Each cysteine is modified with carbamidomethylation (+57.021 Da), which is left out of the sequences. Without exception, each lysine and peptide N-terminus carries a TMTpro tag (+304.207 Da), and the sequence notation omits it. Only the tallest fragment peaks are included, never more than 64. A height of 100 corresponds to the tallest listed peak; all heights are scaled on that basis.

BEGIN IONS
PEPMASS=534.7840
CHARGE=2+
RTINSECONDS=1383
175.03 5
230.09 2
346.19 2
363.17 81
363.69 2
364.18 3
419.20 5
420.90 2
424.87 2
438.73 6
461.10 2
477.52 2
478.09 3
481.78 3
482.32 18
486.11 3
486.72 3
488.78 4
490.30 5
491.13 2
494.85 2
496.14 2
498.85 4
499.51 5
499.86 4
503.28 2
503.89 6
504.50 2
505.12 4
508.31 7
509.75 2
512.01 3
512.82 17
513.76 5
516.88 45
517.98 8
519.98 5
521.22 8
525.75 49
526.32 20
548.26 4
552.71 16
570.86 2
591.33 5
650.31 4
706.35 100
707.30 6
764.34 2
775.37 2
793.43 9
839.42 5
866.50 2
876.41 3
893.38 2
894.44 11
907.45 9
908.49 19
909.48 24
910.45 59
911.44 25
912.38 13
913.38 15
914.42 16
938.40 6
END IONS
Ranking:
#1 NATDSTR (99%)
PTMs: only the fixed ones
Molecular formula: C36[13C]7H74N12[15N]2O17
Calculated mass: 1067.5532 Da
Precursor error: +0.2 ppm
Explained intensity: 41%
Bond coverage: 6 of 6
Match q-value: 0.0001
Protein's organism: Streptomyces formicae
Assignments:
- y1, 175.03
- y3, 363.17
- y4, 478.09
- y6, 650.31
- b1, 419.20
- b2, 490.30
- b3, 591.33
- b4, 706.35
- b5, 793.43
- b6, 894.44
- y3-NH3, 346.19
- y4-NH3, 461.10
- b5-H2O, 775.37
- b6-H2O, 876.41
- p-H2O++, 525.75
- b4 isotope, 707.30

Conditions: The sample is from Streptomyces formicae. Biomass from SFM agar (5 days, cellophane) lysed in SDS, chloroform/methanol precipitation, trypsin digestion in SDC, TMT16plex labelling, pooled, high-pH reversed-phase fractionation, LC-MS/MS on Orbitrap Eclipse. Sample conditions: material: whole-cell biomass; medium: SFM agar; time: 5 days growth. The protease here was trypsin. Instrument and fragmentation method: Orbitrap Eclipse, CID. MS2 resolution: low (0.5 m/z tolerance).